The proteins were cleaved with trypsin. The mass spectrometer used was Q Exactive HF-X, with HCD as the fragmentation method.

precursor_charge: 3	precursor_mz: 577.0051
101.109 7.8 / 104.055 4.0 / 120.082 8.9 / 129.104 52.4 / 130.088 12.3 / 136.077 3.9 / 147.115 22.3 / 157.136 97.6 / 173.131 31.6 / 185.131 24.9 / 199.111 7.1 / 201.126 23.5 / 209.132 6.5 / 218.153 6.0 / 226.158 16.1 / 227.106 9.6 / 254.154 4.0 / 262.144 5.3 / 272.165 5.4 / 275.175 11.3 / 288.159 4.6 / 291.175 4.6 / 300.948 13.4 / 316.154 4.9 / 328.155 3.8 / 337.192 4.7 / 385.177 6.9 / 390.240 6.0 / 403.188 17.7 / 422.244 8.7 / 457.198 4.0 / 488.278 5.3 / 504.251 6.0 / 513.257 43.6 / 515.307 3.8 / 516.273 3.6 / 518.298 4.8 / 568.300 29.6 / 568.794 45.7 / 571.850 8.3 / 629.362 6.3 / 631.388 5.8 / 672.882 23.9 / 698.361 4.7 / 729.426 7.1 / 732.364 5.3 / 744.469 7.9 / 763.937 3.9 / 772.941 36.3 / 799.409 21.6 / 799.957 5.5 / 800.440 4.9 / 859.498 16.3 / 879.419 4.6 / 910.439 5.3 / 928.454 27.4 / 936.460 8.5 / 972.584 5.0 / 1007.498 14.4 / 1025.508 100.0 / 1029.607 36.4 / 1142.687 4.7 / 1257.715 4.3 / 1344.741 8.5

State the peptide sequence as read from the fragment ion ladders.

Precursor: m/z 577.0051; charge: 3+; neutral mass: 1727.993 Da.

y ladder, starting at 19.018 for water plus a proton, read from the C-terminus:
y1 147.115: +128.097 = K
y2 262.144: +115.029 = D
y3 390.240: +128.096 = K
y4 518.298: +128.058 = Q
y5 631.388: +113.090 = L/I
y6 744.469: +113.081 = L/I
y7 859.498: +115.029 = D
y8 972.584: +113.086 = L/I
y9 1029.607: +57.023 = G
y10 1142.687: +113.080 = L/I
y11 1257.715: +115.028 = D
y12 1344.741: +87.026 = S
Spacing between the final y ion and MH+: 384.26 = a stretch of undetermined residues

b fragments, read from the N-terminus, starting with one proton (1.007):
b2 185.131: +184.124 = possibly A + L/I
b3 272.165: +87.034 = S

Joining the ladders at b 272.165 and y 1344.741: 113.10 = L/I

Combined: [184.124]SLSDLGLDLLQKDK. These steps give only the mass of each gap. I and L are not distinguished.

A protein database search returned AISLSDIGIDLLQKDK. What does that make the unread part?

Gap 184.124 -> AI (184.121)
Total: 1727.967 Da calculated, 1727.993 Da from the precursor.

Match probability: 0.99
Matched peaks: y_1 (147.115); y_2 (262.144); y_3 (390.240); y_4 (518.298); y_5 (631.388); y_6 (744.469); y_7 (859.498); y_8 (972.584); y_9 (1029.607); y_9++ (515.307); y_10 (1142.687); y_10++ (571.850); y_11 (1257.715); y_11++ (629.362); y_12 (1344.741); y_12++ (672.882); y_13++ (729.426); y_14++ (772.941); b_2 (185.131); b_3 (272.165); y_1-H2O (129.104); y_1-NH3 (130.088); y_14-H2O++ (763.937); b_3-H2O (254.154); a_2 (157.136); internal SLS (288.159); internal LSD (316.154); internal SLSD (403.188); immonium K (101.109)